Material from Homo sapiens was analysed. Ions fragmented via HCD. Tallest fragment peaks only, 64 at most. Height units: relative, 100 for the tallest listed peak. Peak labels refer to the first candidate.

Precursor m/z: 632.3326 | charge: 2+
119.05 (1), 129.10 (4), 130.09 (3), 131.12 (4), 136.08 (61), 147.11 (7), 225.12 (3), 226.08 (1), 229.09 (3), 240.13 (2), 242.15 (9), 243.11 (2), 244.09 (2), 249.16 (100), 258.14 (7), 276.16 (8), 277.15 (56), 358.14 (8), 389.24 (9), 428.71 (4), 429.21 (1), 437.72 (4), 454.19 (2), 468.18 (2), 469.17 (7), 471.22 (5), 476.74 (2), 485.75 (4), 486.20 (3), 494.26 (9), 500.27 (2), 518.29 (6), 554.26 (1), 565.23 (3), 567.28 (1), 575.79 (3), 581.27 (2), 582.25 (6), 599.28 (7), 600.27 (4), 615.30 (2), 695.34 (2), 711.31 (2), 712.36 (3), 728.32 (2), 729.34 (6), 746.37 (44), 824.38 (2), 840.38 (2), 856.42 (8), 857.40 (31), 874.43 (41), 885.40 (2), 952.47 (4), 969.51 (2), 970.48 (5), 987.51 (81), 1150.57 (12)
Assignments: {"147.11": "y1 +K", "276.16": "y2 +E", "389.24": "y3 +I", "518.29": "y4 +E", "746.37": "y6 +NN", "874.43": "y7 +Q", "437.72": "y7²⁺", "987.51": "y8 +L", "494.26": "y8²⁺", "1150.57": "y9 +Y", "575.79": "y9²⁺", "277.15": "b2 +LY", "129.10": "y1-H2O", "130.09": "y1-NH3", "258.14": "y2-H2O", "500.27": "y4-H2O", "729.34": "y6-NH3", "856.42": "y7-H2O", "428.71": "y7-H2O²⁺", "969.51": "y8-H2O", "485.75": "y8-NH3²⁺", "567.28": "y9-NH3²⁺", "249.16": "a2", "226.08": "internal NE-H2O", "229.09": "internal NN", "242.15": "internal LQ", "243.11": "internal QN", "244.09": "internal NE", "358.14": "internal NNE", "471.22": "internal NNEI", "486.20": "internal QNNE", "136.08": "imm Y"}
Candidate: LYLQNNEIEK
Conf.: near certain
Alternative assignments: none
Precursor error: -0.0 ppm
Species: Homo sapiens
Order not fixed by the main ion series: none